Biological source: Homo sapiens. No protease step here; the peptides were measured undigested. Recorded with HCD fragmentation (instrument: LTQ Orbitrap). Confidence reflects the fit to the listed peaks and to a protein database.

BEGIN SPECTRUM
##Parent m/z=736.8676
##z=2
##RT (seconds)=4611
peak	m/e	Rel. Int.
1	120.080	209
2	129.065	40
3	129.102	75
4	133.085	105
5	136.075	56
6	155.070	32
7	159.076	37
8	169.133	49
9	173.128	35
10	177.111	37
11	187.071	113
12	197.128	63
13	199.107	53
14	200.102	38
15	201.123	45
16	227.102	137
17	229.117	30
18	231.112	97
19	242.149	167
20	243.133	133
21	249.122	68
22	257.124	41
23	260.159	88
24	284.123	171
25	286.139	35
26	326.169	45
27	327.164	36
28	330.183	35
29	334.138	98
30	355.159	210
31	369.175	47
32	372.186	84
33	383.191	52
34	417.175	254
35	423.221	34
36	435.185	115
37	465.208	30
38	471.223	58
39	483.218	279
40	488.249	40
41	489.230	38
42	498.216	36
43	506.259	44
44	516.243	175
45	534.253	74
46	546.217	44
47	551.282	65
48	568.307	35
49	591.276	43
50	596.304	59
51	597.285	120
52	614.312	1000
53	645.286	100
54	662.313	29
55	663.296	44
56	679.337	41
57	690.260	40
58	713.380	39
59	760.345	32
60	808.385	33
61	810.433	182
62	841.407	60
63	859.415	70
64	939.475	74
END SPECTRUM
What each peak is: y2 +QL at 260.159 | y6 at 614.312 | y7 +V at 713.380 | y8 +P at 810.433 | y9 +E at 939.475 | b2 +GE at 187.071 | b3 +F at 334.138 | b4 +T at 435.185 | b5 +V at 534.253 | b6 +E at 663.296 | b7 +P at 760.345 | b8 +V at 859.415 | y2-H2O at 242.149 | y2-NH3 at 243.133 | y6-H2O at 596.304 | y6-NH3 at 597.285 | b4-H2O at 417.175 | b5-H2O at 516.243 | b6-H2O at 645.286 | b8-H2O at 841.407 | a2 at 159.076 | a5 at 506.259 | GA internal at 129.065 | PV-CO internal at 169.133 | TV-CO internal at 173.128 | PV internal at 197.128 | EP-CO internal at 199.107 | AQ internal at 200.102 | TV internal at 201.123 | EP internal at 227.102 | VE internal at 229.117 | FT-H2O internal at 231.112 | FT internal at 249.122 | GAQ internal at 257.124 | PEG internal at 284.123 | VEP internal at 326.169 | PEGA internal at 355.159 | VPEG internal at 383.191 | EPVP internal at 423.221 | PEGAQ internal at 483.218 | PVPEGA internal at 551.282 | imm(F) at 120.080
Ranked matches:
- GEFTVEPVPEGAQL | almost certain, 99%
Calculated monoisotopic mass: 1471.7195 Da
Error: +0.8 ppm
Bond coverage: 8 of 13
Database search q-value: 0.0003
Species: Homo sapiens
Measured neutral mass: 1471.721 Da
Residues the ladder does not order: G1-E2, P9-A12, Q13-L14